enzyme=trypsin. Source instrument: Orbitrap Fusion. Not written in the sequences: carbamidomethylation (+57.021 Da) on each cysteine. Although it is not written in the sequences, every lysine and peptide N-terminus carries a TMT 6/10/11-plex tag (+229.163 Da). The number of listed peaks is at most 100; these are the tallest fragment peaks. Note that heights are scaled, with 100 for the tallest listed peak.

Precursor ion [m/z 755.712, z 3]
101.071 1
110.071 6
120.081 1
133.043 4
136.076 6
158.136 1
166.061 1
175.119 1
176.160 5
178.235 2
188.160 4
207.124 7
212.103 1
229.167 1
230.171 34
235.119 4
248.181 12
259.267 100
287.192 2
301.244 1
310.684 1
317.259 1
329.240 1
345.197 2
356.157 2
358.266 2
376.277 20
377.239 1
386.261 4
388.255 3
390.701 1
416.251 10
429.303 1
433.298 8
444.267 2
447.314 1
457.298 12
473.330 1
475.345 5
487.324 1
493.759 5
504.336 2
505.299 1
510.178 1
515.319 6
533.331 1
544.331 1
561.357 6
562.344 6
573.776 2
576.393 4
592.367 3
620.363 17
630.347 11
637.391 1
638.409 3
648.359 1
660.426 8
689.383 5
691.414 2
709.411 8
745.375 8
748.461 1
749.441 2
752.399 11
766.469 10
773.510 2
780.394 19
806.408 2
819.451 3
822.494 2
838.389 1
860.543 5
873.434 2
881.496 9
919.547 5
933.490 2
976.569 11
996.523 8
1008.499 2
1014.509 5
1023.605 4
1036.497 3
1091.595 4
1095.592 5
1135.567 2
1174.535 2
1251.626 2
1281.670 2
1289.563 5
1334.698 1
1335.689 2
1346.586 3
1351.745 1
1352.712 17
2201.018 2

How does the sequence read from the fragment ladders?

The precursor m/z of 755.712 at charge 3+ translates to a neutral mass of 2264.114 Da.

Take water plus a proton (19.018) as the start and read the y series from the C-terminus:
y1 376.277: +357.259 = K(+229.16)
y2 433.298: +57.021 = G
y3 562.344: +129.046 = E
y4 709.411: +147.067 = F
y5 822.494: +113.083 = L/I
y6 919.547: +97.053 = P
y7 976.569: +57.022 = G
y8 1091.595: +115.026 = D
y9 1251.626: +160.031 = C(+57.02)
Difference between MH+ and the last y ion: 1013.50 = an unassigned stretch

b ions read from the N-terminal end; the starting point is a proton (1.007):
b1 287.192: +286.185 = G with the terminal +229.16
b2 386.261: +99.069 = V
b3 457.298: +71.037 = A
b4 620.363: +163.065 = Y
b5 780.394: +160.031 = C(+57.02)
b7 1014.509: +234.115 = a gap (could be A + Y, or F + S, or H + P, in either order)
b8 1174.535: +160.026 = C(+57.02)
b9 1289.563: +115.028 = D
b10 1346.586: +57.023 = G

Together the steps give GVAYC[gap 234.115]CDGPLFEGK, with each open stretch written as its mass. L stands for leucine or isoleucine, which have the same mass.

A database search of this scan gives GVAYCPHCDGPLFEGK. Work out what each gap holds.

- PH: calculated 234.112, observed 234.115
Whole peptide: calculated 2264.112 Da, measured 2264.114.

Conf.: almost certain
Identified fragments: imm. H at 110.071; imm. F at 120.081; imm. C(cam) at 133.043; imm. Y at 136.076; tag ion at 230.171; b(1) at 287.192; a(2) at 358.266; y(1) at 376.277; b(2) at 386.261; a(3) at 429.303; y(2) at 433.298; b(3) at 457.298; int PHCD at 510.178; y(3)-H2O at 544.331; y(3) at 562.344; a(4) at 592.367; b(4) at 620.363; y(4) at 709.411; a(5) at 752.399; b(5) at 780.394; y(5) at 822.494; y(6) at 919.547; y(7) at 976.569; b(7) at 1014.509; y(8) at 1091.595; b(8) at 1174.535; y(9) at 1251.626; b(9) at 1289.563; b(10) at 1346.586